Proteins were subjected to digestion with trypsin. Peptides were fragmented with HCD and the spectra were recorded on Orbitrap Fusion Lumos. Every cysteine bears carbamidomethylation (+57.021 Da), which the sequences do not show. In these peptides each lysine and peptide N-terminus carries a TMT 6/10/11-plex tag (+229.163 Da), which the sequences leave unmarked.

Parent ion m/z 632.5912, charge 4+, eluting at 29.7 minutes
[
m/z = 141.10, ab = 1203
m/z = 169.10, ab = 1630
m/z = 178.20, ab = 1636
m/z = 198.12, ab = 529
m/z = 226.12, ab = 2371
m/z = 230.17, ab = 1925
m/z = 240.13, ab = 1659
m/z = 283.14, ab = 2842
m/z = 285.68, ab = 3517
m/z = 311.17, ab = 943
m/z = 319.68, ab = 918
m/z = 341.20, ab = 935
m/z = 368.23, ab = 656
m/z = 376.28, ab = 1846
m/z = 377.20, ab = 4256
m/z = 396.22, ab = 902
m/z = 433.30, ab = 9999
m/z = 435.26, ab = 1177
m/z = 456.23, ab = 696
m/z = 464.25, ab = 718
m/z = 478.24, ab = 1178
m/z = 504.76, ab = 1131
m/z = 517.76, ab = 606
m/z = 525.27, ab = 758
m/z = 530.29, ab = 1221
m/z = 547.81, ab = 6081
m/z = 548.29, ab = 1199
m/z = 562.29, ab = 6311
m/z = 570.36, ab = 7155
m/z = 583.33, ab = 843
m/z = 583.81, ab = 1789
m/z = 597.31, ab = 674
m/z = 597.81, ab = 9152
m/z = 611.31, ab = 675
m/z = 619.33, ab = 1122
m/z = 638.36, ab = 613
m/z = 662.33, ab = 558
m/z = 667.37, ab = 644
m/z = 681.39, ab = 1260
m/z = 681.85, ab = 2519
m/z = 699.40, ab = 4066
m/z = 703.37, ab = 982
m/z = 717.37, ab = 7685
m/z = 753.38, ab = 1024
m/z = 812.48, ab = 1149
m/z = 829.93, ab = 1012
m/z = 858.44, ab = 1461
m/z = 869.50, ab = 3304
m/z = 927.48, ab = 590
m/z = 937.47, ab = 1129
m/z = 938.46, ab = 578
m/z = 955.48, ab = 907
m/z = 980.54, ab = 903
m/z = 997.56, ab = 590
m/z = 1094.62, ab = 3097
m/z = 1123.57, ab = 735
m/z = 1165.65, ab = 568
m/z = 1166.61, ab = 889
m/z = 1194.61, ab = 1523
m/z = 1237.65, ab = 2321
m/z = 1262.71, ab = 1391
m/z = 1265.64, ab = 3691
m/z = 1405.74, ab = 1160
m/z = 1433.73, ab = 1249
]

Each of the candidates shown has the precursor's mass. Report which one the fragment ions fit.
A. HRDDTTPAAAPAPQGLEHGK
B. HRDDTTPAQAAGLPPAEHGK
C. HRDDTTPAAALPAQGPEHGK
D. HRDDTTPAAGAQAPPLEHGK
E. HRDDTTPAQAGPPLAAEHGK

Choose A, HRDDTTPAAAPAPQGLEHGK. Matched b and y ions: 31 for A, 13 for B, 18 for C, 18 for D and 14 for E.

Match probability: 99%
Assignments: y1 at 376.28; y2 at 433.30; y3 at 570.36; y3^2+ at 285.68; y4 at 699.40; y5 at 812.48; y6 at 869.50; y6^2+ at 435.26; y7 at 997.56; y8 at 1094.62; y8^2+ at 547.81; y9 at 1165.65; y9^2+ at 583.33; y10 at 1262.71; y11^2+ at 667.37; b3 at 638.36; b3^2+ at 319.68; b4 at 753.38; b4^2+ at 377.20; b6 at 955.48; b6^2+ at 478.24; b8 at 1123.57; b8^2+ at 562.29; b9 at 1194.61; b9^2+ at 597.81; b10 at 1265.64; b11^2+ at 681.85; b12 at 1433.73; b12^2+ at 717.37; b14^2+ at 829.93; b15^2+ at 858.44; y4-H2O at 681.39; y4-H2O^2+ at 341.20; y7-NH3 at 980.54; b3-NH3^2+ at 311.17; b6-H2O at 937.47; b6-NH3 at 938.46; b7-H2O^2+ at 517.76; a6 at 927.48; a9 at 1166.61; a10 at 1237.65; a12 at 1405.74; internal-PA-CO at 141.10; internal-PA at 169.10; internal-PQ-CO at 198.12; internal-PQ at 226.12; internal-PAA at 240.13; internal-PQG at 283.14; internal-PQGL at 396.22; internal-PQGLE at 525.27; internal-PQGLEH at 662.33; cleaved tag at 230.17